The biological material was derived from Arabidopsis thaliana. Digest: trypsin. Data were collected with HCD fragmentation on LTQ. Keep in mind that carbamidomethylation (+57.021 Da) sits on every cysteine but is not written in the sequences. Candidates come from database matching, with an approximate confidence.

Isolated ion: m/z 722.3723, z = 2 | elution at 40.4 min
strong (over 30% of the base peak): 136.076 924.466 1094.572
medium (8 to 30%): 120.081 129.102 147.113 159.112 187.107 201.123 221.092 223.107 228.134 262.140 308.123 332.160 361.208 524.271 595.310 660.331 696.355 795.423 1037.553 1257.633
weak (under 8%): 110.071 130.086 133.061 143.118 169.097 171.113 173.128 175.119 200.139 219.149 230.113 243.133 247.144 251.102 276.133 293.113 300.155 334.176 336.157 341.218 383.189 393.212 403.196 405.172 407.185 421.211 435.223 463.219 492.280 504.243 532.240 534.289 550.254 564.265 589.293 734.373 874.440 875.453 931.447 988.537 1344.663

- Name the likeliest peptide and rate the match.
  VSYGLEVTAYVDK, firm

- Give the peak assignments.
  y1: 147.113
y2: 262.140
y3: 361.208
y4: 524.271
y5: 595.310
y6: 696.355
y7: 795.423
y8: 924.466
y9: 1037.553
y10: 1094.572
y11: 1257.633
y12: 1344.663
b2: 187.107
y1-H2O: 129.102
y1-NH3: 130.086
b2-H2O: 169.097
b3-H2O: 332.160
a2: 159.112
internal GL-CO: 143.118
internal GL: 171.113
internal VT-CO: 173.128
internal VT: 201.123
internal YG: 221.092
internal SY-CO: 223.107
internal LE: 243.133
internal SY: 251.102
internal GLE: 300.155
internal SYG: 308.123
internal YGL: 334.176
internal TAY: 336.157
internal SYGL: 421.211
internal VTAY: 435.223
internal YGLE: 463.219
imm(Y): 136.076

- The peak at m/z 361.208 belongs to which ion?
  Ion: y3. m/z: 361.208. Corresponds to the last 3 residues (VDK), charge 1+.

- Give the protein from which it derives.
  T19F6.7 protein (T19F6.7, O22978), residues 79 to 91.

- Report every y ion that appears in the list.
  y1, y2, y3, y4, y5, y6, y7, y8, y9, y10, y11 and y12.

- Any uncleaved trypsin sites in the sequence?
  No missed sites.